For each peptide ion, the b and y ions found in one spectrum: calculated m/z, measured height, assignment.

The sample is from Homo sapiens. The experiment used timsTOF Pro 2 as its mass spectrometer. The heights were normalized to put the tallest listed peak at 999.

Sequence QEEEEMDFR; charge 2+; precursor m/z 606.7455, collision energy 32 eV
322.187 [500] "y2"
437.214 [462] "y3"
568.255 [389] "y4"
697.297 [999] "y5"
826.340 [906] "y6"
1084.425 [426] "y8"

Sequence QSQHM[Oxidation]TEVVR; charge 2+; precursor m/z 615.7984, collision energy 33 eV
274.187 [759] "y2"
502.298 [999] "y4"
603.346 [420] "y5"
750.381 [959] "y6"
887.440 [260] "y7"

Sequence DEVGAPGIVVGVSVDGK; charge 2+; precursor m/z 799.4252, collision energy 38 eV
245.077 [510] "b2"
344.145 [734] "b3"
401.167 [877] "b4"
418.230 [612] "y4"
472.204 [224] "b5"
569.257 [489] "b6"
604.330 [510] "y6"
661.352 [469] "y7"
739.362 [877] "b8"
760.420 [204] "y8"
859.488 [999] "y9"
972.572 [224] "y10"
1126.647 [877] "y12"

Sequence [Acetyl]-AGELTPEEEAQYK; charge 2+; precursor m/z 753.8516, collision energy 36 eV
300.119 [999] "b3"
413.203 [330] "b4"
509.272 [424] "y4"
514.251 [547] "b5"
638.314 [434] "y5"
767.357 [113] "y6"
993.452 [415] "y8"
998.431 [358] "b9"
1094.500 [217] "y9"
1207.584 [217] "y10"

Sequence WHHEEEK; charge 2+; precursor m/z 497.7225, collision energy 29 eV
324.146 [485] "b2"
405.198 [298] "y3"
461.204 [654] "b3"
534.241 [432] "y4"
590.247 [280] "b4"
671.299 [999] "y5"
719.290 [134] "b5"
808.358 [257] "y6"
848.332 [64] "b6"

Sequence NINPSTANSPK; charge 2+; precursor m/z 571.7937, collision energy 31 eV
228.134 [265] "b2"
244.166 [650] "y2"
342.177 [384] "b3"
445.241 [433] "y4"
516.278 [84] "y5"
617.325 [265] "y6"
704.357 [189] "y7"
801.410 [999] "y8"
915.453 [314] "y9"
1028.537 [84] "y10"

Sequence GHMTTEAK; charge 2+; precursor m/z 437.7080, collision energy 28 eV
195.088 [236] "b2"
326.128 [985] "b3"
347.193 [395] "y3"
427.176 [409] "b4"
448.240 [527] "y4"
528.224 [187] "b5"
549.288 [999] "y5"
657.266 [187] "b6"
680.328 [638] "y6"
728.303 [160] "b7"

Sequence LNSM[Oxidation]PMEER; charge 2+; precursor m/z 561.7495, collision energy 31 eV
228.134 [107] "b2"
315.166 [126] "b3"
433.204 [116] "y3"
462.202 [112] "b4"
564.245 [218] "y4"
661.297 [999] "y5"
690.295 [145] "b6"
808.333 [107] "y6"
895.365 [490] "y7"
1009.408 [184] "y8"

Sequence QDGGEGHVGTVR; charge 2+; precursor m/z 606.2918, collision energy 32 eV
244.093 [259] "b2"
358.136 [397] "b4"
375.235 [252] "y3"
432.257 [999] "y4"
487.178 [267] "b5"
531.325 [747] "y5"
544.200 [76] "b6"
668.384 [99] "y6"
681.259 [168] "b7"
725.405 [381] "y7"
780.327 [76] "b8"
837.349 [320] "b9"
854.448 [221] "y8"
911.469 [92] "y9"
968.491 [168] "y10"
1083.518 [168] "y11"

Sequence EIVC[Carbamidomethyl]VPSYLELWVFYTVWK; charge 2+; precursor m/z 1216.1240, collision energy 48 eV
243.134 [848] "b2"
432.261 [716] "y3"
502.233 [999] "b4"
601.301 [716] "b5"
843.440 [490] "y6"